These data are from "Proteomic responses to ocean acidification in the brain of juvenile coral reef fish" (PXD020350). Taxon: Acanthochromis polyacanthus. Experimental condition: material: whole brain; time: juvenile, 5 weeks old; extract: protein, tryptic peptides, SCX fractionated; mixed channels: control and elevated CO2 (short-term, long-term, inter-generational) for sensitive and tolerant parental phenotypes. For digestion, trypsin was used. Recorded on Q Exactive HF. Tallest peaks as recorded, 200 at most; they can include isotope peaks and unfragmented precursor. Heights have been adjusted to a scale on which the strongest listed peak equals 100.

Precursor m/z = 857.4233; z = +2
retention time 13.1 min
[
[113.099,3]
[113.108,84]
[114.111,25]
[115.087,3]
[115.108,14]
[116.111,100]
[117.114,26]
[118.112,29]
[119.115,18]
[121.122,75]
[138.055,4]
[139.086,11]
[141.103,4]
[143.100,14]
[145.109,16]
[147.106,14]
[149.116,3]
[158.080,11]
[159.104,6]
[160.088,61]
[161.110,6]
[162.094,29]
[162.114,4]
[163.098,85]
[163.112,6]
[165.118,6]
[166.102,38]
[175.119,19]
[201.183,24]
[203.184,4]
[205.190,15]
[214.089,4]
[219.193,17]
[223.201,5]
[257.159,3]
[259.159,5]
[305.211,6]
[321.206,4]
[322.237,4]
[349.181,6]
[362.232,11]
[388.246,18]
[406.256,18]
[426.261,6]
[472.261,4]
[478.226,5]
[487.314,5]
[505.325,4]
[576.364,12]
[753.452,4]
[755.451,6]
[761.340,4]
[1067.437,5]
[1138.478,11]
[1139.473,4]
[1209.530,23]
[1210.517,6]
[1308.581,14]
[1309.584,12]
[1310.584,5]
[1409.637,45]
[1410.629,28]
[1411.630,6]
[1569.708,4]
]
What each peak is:
175.12 y1 +R
349.18 y3 +SS
478.23 y4 +E
1067.44 y9
1138.48 y10 +A
1209.53 y11 +A
1308.58 y12 +V
406.26 b1 +(+304.21)-T
505.33 b2 +V
576.36 b3 +A
487.31 b2-H2O
305.21 tag ion
113.11 reporter ion
114.11 reporter ion
115.11 reporter ion
116.11 reporter ion
117.11 reporter ion
118.11 reporter ion
119.12 reporter ion
121.12 reporter ion
1139.47 y10 isotope
1309.58 y12 isotope
1310.58 y12 2nd isotope
Likeliest peptide: (+304.21)-TVAATNMNEESSR (firm)
Mods: an iTRAQ 8-plex tag on the N-terminus | Mass error: +0.8 ppm | Explained intensity: 49% | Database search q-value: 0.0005 | Neutral mass: 1712.832 Da | Order not fixed by the main ion series: T5-E9